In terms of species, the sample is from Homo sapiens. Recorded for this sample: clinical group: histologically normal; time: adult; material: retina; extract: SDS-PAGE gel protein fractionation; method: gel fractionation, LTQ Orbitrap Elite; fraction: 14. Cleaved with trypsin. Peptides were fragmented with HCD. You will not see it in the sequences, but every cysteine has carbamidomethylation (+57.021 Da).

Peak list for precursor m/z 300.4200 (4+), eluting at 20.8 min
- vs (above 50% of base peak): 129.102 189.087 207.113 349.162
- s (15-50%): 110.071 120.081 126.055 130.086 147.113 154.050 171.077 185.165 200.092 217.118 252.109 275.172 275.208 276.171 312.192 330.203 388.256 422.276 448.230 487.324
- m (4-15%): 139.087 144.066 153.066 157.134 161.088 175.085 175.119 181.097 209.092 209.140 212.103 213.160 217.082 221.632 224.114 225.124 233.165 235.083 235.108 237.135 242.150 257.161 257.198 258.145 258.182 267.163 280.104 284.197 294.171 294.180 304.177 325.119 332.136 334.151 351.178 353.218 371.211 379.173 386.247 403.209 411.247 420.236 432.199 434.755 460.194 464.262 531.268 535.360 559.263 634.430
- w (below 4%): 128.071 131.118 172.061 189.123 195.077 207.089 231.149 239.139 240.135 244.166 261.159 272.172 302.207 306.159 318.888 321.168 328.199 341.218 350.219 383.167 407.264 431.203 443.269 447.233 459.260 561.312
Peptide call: SEPNHVIFKK
Estimated confidence: 99%
Modified residues: none
Chemical formula: C55H87N15O15
Calculated monoisotopic mass: 1197.6506 Da
Error: +0.2 ppm
Cleavages seen: 9 of 9
Protein match: S-arrestin (SAG, P10523)
Residues: 10-19
Organism: Homo sapiens
Observed mass: 1197.651 Da
Residues the ladder does not order: none
Assigned peaks: 129.102 y1-H2O; 189.087 a2; 349.162 int(PNH); 147.113 y1; 422.276 y3; 130.086 y1-NH3; 120.081 F immonium; 110.071 H immonium; 275.208 y2; 448.230 int(PNHV); 217.082 b2; 535.360 y4; 351.178 int(NHV); 371.211 y9 3+; 386.247 y6 2+; 257.198 y2-H2O; 634.430 y5; 464.262 int(NHVI); 434.755 y7-NH3 2+; 258.182 y2-NH3; 443.269 y7 2+; 561.312 int(PNHVI); 328.199 y8 3+; 350.219 int(HVI)